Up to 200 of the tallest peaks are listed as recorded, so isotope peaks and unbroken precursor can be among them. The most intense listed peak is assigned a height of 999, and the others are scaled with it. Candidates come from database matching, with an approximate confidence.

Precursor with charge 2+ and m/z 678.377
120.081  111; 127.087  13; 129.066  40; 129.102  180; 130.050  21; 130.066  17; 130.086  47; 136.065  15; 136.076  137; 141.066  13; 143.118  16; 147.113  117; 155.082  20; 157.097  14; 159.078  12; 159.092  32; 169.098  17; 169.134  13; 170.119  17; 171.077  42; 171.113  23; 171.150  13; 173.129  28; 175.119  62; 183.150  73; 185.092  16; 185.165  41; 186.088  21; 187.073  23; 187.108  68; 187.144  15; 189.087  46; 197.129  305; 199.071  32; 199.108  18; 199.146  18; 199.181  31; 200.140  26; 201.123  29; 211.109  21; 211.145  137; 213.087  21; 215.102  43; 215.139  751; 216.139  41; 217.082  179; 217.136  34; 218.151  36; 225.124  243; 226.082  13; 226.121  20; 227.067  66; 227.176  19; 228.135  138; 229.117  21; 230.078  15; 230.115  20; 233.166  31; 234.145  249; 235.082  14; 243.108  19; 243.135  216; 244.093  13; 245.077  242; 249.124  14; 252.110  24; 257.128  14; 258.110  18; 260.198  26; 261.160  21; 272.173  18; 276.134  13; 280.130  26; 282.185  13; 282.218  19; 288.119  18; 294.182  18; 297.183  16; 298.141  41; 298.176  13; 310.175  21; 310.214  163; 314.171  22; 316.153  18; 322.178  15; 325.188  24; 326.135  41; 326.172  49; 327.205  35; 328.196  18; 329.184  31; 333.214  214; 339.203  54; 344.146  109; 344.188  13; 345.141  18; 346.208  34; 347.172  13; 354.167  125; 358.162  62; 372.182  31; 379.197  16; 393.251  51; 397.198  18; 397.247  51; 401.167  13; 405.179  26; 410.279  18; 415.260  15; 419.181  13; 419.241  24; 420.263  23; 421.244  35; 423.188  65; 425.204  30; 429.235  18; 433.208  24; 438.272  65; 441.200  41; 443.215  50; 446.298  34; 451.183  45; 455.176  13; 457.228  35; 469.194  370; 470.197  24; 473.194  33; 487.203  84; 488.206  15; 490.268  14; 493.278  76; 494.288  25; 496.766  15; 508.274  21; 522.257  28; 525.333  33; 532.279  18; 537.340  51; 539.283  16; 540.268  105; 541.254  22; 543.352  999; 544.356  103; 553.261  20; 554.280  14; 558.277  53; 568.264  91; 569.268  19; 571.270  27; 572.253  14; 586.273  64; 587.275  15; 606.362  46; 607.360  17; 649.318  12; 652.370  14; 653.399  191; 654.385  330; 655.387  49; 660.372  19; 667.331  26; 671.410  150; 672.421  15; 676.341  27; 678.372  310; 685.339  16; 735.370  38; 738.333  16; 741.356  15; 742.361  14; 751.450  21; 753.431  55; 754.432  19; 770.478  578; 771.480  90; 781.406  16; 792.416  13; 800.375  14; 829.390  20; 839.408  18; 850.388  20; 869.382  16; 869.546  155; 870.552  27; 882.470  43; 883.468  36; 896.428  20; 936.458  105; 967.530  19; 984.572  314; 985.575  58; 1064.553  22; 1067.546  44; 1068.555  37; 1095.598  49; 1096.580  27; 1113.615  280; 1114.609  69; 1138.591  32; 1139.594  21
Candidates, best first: {"ELEDVVQPIVSK": "secure, 99%"}
Modified residues: none
Matched intensity: 68%
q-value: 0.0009
Fragment annotation:
y1+ 147.113
y2+ 234.145
y3+ 333.214
y4+ 446.298
y5+ 543.352
y6+ 671.410
y7+ 770.478
y8+ 869.546
y9+ 984.572
y10+ 1113.615
b2+ 243.135
b4+ 487.203
b5+ 586.273
b6+ 685.339
y1-H2O+ 129.102
y1-NH3+ 130.086
y6-H2O+ 653.399
y6-NH3+ 654.385
y6-H2O++ 327.205
y10-H2O+ 1095.598
b2-H2O+ 225.124
b3-H2O+ 354.167
b4-H2O+ 469.194
b5-H2O+ 568.264
b6-H2O+ 667.331
a2+ 215.139
a5+ 558.277
precursor++ 678.372
int(VS-H2O) 169.098
int(VV-CO) 171.150
int(PI-CO) 183.150
int(VS) 187.108
int(VV) 199.146
int(VQ-CO) 200.140
int(PI) 211.145
int(DV) 215.102
int(ED-CO) 217.082
int(QP) 226.121
int(ED-H2O) 227.067
int(VQ) 228.135
int(ED) 245.077
int(PIV) 310.214
int(DVV) 314.171
int(VQP) 325.188
int(EDV-H2O) 326.135
int(QPI) 339.203
int(EDV) 344.146
int(LED) 358.162
int(PIVS) 397.247
int(VQPI) 438.272
int(EDVV) 443.215
int(LEDV) 457.228
b4-H2O+ 13C 470.197
b4+ 13C 488.206
y5+ 13C 544.356
b5-H2O+ 13C 569.268
b5+ 13C 587.275
y6-NH3+ 13C 655.387
y7+ 13C 771.480
y8+ 13C 870.552
y9+ 13C 985.575
y10+ 13C 1114.609

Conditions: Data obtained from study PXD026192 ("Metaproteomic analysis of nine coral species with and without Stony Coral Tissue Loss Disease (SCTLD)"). Metaproteomic survey of the coral holobiont in nine reef-building coral species sampled as apparently healthy colonies or colonies with Stony Coral Tissue Loss Disease (SCTLD), to find molecular traits of disease progression shared across species. The runs here cover six species. Sample details: organism: Pseudodiploria clivosa; material: coral nubbin (tissue with skeleton). Proteolysis was carried out with trypsin. Data were collected on Orbitrap Fusion Lumos.